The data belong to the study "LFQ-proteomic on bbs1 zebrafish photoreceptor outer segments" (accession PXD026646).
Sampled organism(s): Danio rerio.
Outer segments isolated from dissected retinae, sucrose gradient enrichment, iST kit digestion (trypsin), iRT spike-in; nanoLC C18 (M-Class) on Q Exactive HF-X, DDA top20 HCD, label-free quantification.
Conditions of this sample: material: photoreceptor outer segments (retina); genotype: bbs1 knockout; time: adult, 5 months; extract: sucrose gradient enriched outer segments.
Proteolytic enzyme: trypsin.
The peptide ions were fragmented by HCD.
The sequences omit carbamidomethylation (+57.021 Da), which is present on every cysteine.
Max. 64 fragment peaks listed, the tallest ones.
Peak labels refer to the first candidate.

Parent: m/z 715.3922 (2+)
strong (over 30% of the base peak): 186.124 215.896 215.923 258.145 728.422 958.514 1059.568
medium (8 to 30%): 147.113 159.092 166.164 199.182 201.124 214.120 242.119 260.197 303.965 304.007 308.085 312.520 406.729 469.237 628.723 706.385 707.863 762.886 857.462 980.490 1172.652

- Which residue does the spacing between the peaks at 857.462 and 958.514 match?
  The two peaks differ by 101.052; this matches threonine (T), residue mass 101.048.

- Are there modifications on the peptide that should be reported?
  Nope.

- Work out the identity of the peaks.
  147.11 -> y(1), 260.20 -> y(2), 728.42 -> y(6), 857.46 -> y(7), 958.51 -> y(8), 1059.57 -> y(9), 1172.65 -> y(10), 258.15 -> b(3), 706.39 -> precursor-H2O++

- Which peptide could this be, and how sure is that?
  1) SGLLTTEPLEEIK: confident, 99%